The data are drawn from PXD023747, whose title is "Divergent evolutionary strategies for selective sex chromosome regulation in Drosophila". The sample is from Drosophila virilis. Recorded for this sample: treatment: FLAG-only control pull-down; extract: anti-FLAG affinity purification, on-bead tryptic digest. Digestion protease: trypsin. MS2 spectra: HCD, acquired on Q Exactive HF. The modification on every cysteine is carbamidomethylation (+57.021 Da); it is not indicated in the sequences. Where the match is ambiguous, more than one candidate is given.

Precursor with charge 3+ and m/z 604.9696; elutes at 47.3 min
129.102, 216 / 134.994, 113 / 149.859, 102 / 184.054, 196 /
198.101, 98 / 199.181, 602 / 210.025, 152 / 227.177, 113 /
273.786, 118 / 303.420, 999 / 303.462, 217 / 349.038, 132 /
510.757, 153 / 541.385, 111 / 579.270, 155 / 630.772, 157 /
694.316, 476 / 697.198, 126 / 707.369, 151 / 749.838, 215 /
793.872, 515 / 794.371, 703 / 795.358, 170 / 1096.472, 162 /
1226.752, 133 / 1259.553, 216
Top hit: ILAQKYNCDKMICR
Confidence: 90%
Calculated mass: 1811.8845 Da
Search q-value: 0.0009
Protein match: Ubiquitin-ribosomal protein eL40 fusion protein (Dvir\GJ16220, B4MDC8)
Position in protein: 84-97
Precursor neutral mass: 1811.887 Da
Stretches of unproven order: A3-Q4, N7-D9, M11-R14
Labelled peaks: y12^2+ M+1 at 794.37; a2 at 199.18; y12^2+ at 793.87; y10^2+ at 694.32; y9 at 1259.55; y11-17^2+ at 749.84; y8 at 1096.47; y4 at 579.27; y5 at 707.37; b2 at 227.18